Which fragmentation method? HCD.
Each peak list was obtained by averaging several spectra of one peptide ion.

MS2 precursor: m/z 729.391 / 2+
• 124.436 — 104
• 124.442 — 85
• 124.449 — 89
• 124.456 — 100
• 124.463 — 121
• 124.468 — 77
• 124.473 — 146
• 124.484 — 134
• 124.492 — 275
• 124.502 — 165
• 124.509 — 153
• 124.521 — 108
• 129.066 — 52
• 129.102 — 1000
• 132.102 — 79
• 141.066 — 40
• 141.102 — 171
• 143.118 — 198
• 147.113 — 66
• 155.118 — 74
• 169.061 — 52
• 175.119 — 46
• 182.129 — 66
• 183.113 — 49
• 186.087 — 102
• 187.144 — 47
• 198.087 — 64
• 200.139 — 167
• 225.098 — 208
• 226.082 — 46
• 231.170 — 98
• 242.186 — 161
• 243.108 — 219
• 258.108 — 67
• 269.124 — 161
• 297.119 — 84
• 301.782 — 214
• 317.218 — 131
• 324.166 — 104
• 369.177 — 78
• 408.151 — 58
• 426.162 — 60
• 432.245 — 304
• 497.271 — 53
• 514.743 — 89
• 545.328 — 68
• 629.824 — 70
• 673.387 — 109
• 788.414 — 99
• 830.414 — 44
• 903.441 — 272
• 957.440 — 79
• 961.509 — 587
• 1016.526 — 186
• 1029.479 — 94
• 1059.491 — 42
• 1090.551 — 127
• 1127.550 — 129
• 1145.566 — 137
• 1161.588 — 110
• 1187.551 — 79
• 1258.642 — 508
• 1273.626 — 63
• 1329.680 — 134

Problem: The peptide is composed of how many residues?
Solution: A total of 13 residues.

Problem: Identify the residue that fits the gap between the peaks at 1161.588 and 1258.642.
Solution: Spacing 97.054 -> proline (P), residue mass 97.053.

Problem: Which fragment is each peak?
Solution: 132.102 y1 +L, 231.170 y2 +V, 961.509 y8, 1090.551 y9 +E, 1161.588 y10 +A, 1258.642 y11 +P, 629.824 y11²⁺, 1329.680 y12 +A, 200.139 b2 +KA, 497.271 b5 +PAE, 182.129 b2-H2O, 183.113 b2-NH3, 369.177 int(APAE)

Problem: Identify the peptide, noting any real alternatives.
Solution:
1) KAPAEPQRYDAVL (99%)

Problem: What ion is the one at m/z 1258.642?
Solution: At m/z 1258.642: y11, corresponding to the last 11 residues (PAEPQRYDAVL), charge 1+.